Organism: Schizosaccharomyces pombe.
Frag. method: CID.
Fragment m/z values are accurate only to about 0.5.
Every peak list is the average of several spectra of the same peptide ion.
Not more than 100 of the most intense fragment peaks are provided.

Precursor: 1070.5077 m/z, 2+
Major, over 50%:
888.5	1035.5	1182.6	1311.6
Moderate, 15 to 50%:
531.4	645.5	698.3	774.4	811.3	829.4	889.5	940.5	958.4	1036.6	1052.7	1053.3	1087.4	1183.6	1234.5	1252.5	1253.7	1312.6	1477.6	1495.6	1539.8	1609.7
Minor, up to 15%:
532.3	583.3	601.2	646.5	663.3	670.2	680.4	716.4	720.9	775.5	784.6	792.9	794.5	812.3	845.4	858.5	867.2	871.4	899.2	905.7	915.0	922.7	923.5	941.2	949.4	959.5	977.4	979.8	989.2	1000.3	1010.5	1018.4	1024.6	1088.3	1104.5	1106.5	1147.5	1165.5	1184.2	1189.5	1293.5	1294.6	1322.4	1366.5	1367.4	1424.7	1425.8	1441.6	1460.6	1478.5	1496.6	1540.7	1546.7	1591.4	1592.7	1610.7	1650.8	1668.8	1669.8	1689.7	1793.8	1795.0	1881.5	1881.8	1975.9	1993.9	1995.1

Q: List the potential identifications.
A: ELTQEDIEFFNENPSSLK [0.99]

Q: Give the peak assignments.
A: 531.4 y5; 532.3 y5 M+1; 583.3 b5-H2O; 601.2 b5; 645.5 y6; 646.5 y6 M+1; 698.3 b6-H2O; 716.4 b6; 774.4 y7; 775.5 y7 M+1; 811.3 b7-H2O; 829.4 b7; 871.4 y8-NH3; 888.5 y8; 889.5 y8 M+1; 899.2 y15²⁺; 940.5 b8-H2O or y16-H2O²⁺; 949.4 y16²⁺; 958.4 b8; 959.5 b8 M+1; 1018.4 y9-NH3; 1035.5 y9; 1036.6 y9 M+1; 1087.4 b9-H2O; 1088.3 b9-H2O M+1; 1165.5 y10-NH3; 1182.6 y10; 1183.6 y10 M+1; 1234.5 b10-H2O; 1252.5 b10; 1253.7 b10 M+1; 1294.6 y11-NH3; 1311.6 y11; 1312.6 y11 M+1; 1366.5 b11; 1367.4 b11 M+1; 1424.7 y12; 1425.8 y12 M+1; 1477.6 b12-H2O; 1478.5 b12-H2O M+1; 1495.6 b12; 1496.6 b12 M+1; 1539.8 y13; 1540.7 y13 M+1; 1592.7 b13-NH3; 1609.7 b13; 1610.7 b13 M+1; 1650.8 y14-H2O; 1668.8 y14; 1669.8 y14 M+1; 1689.7 b14-NH3; 1793.8 b15; 1795.0 b15 M+1; 1975.9 b17-H2O

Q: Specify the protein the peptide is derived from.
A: Nucleolar complex-associated protein 3 (noc3, O94288), residues 63 to 80.

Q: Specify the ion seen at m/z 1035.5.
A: m/z 1035.5 corresponds to y9, i.e. the last 9 residues (FNENPSSLK), charge 1+.